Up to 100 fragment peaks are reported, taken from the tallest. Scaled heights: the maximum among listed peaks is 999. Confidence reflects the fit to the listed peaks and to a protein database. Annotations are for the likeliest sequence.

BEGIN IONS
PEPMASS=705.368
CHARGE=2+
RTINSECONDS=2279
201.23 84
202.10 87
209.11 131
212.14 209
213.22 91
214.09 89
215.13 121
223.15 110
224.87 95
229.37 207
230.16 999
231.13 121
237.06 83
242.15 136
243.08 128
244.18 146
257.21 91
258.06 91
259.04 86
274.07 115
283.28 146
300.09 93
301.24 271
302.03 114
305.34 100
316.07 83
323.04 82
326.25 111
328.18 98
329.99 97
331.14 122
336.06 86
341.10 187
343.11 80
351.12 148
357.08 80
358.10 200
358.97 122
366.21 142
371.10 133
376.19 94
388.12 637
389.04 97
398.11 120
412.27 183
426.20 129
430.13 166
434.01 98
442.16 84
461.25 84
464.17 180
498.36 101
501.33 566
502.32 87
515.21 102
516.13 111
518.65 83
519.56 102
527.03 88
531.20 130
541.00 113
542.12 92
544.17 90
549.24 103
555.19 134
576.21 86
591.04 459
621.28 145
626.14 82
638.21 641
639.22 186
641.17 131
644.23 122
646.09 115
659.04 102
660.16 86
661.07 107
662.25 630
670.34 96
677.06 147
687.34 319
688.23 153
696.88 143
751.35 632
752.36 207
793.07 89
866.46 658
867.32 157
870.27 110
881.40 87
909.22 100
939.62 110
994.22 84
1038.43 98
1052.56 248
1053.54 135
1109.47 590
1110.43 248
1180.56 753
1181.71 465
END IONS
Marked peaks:
274.07	y2 +VR
331.14	y3 +G
388.12	y4 +G
501.33	y5 +I
638.21	y6 +H
751.35	y7 +I
866.46	y8 +D
1052.56	y9 +W
1109.47	y10 +G
1180.56	y11 +A
591.04	y11²⁺
230.16	b2 +TQ
301.24	b3 +A
358.10	b4 +G
544.17	b5 +W
909.22	b8 +DIH
212.14	b2-H2O
341.10	b4-NH3
641.17	b6-H2O
202.10	a2
516.13	a5
527.03	b5-NH3 or y9²⁺
389.04	y4+i
502.32	y5+i
639.22	y6+i
752.36	y7+i
867.32	y8+i
1053.54	y9+i
1110.43	y10+i
1181.71	y11+i
Candidate: TQAGWDIHIGGVR, near certain, 99%
Mods: none; Formula: C62H96N20O18; Matched intensity: 53%; Bond coverage: 10 of 12; Organism: Bacillus subtilis; Residues the ladder does not order: T1-Q2, V12-R13

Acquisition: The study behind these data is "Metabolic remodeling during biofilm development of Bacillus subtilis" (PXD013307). The biological material was derived from Bacillus subtilis subsp. subtilis NCIB 3610 = ATCC 6051 = DSM 10. Sample conditions: strain: NCIB 3610; material: pellicle biofilm cells; time: 28 h. Peptides were generated by digestion with trypsin. Dissociation method: HCD. Low-resolution MS/MS; allow 0.5 m/z on fragment masses.